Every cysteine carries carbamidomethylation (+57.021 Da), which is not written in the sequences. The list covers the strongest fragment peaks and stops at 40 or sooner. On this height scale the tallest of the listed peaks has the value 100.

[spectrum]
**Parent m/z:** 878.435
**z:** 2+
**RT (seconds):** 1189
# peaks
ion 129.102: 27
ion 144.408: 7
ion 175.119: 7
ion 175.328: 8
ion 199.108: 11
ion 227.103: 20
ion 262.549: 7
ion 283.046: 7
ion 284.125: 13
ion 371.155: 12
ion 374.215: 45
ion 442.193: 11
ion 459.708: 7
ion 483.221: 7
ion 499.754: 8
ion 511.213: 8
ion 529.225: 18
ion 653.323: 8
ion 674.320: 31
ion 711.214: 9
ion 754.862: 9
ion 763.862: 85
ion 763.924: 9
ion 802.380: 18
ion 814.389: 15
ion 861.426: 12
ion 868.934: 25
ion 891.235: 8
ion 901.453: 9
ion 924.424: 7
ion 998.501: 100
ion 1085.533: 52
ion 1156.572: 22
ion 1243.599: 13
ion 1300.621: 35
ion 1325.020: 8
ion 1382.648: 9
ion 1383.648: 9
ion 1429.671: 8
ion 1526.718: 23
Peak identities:
- y1, 175.119
- y4, 374.215
- y7, 674.320
- y8, 802.380
- y9, 901.453
- y10, 998.501
- y10^2, 499.754
- y11, 1085.533
- y12, 1156.572
- y13, 1243.599
- y14, 1300.621
- y15, 1429.671
- y16, 1526.718
- y16^2, 763.862
- y17^2, 814.389
- b14, 1382.648
- y16-H2O^2, 754.862
- b7-H2O, 653.323
- internal TP, 199.108
- internal PE, 227.103
- internal PEG, 284.125
- internal PEGS, 371.155
- internal PEGSA, 442.193
- internal PEGSAS, 529.225
- b14 iso1, 1383.648
Candidates:
1. KTPEGSASPVQGQDGAAR (prob. 0.99)
Monoisotopic mass: 1754.8547 Da
Intensity explained: 79%
Bonds covered: 13 of 17
Taxon: Sparus aurata
Residues the ladder does not order: G12-D14, G15-A17

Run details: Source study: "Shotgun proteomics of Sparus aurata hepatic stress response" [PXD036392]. The sample was obtained from Sparus aurata. Recorded for this sample: material: liver; trial: overcrowding; time: 54 days. The peptides come from proteins digested with trypsin. Measured on Q Exactive.